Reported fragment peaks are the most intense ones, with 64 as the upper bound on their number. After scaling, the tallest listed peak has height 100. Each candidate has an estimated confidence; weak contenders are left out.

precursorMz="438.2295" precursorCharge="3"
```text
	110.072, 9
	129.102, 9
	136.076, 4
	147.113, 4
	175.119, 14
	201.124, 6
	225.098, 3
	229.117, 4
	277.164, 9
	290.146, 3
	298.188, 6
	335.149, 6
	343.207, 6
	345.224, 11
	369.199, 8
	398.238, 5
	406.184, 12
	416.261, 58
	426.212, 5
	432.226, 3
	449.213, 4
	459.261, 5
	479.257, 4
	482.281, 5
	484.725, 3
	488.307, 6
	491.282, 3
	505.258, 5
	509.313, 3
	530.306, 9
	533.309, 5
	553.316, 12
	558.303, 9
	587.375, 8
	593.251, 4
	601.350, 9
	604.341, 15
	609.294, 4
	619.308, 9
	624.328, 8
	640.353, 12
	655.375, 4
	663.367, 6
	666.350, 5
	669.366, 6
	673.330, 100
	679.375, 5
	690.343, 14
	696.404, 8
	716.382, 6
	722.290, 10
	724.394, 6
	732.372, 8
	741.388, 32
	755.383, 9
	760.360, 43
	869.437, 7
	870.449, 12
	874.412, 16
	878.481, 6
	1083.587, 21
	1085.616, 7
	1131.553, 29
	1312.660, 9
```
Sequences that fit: {"[+27.9949]-RLPYDSHAAVR": 0.85}
Calculated monoisotopic mass: 1311.6684 Da
Precursor mass error: -1.3 ppm
Order not shown by the fragments: R1-L2, P3-Y4, A9-V10
Matched peaks:
m/z 110.072: imm(H)
m/z 136.076: imm(Y)
m/z 175.119: y1
m/z 225.098: SH internal
m/z 277.164: y5^2+
m/z 298.188: b2
m/z 345.224: y3
m/z 416.261: y4
m/z 432.226: precursor-18^3+
m/z 449.213: b7^2+
m/z 530.306: a4
m/z 553.316: y5
m/z 558.303: b4
m/z 640.353: y6
m/z 673.330: b5
m/z 732.372: a6
m/z 755.383: y7
m/z 760.360: b6

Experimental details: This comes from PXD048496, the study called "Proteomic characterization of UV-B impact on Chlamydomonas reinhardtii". Sample species: Chlamydomonas reinhardtii. The sample: material: cells, membrane-enriched pellet; treatment: UV-B; time: 16 h; medium: High Salt Medium. Peptides were generated by digestion with trypsin. Instrument used: Q Exactive HF.